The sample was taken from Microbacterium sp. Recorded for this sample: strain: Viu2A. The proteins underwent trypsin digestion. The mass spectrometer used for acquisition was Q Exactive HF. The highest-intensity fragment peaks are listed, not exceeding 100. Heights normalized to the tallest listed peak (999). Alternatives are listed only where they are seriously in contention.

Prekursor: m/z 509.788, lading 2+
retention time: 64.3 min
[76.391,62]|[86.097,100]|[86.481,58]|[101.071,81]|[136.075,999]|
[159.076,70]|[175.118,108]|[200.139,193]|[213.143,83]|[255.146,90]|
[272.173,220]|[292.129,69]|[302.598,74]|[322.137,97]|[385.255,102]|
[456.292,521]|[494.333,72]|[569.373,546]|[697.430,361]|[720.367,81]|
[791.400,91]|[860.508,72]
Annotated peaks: y1 +R (175.118), y2 +P (272.173), y3 +L (385.255), y4 +A (456.292), y5 +L (569.373), y6 +Q (697.430), y7 +Y (860.508), b2 +TG (159.076), b3 +Y (322.137), y2-NH3 (255.146), int(YQ) (292.129), L/I immonium (86.097), Q immonium (101.071), Y immonium (136.075)
Putative peptide: TGYQLALPR
Confidence: firm, 99%
Molecular formula: C46H75N13O13
Calculated mass: 1017.5607 Da
Share of listed intensity explained: 83%
Bond coverage: 7 of 8
Source protein: 1,4-alpha-glucan branching protein GlgB (glgB, A0ACD4B1G8)
Order not shown by the fragments: T1-G2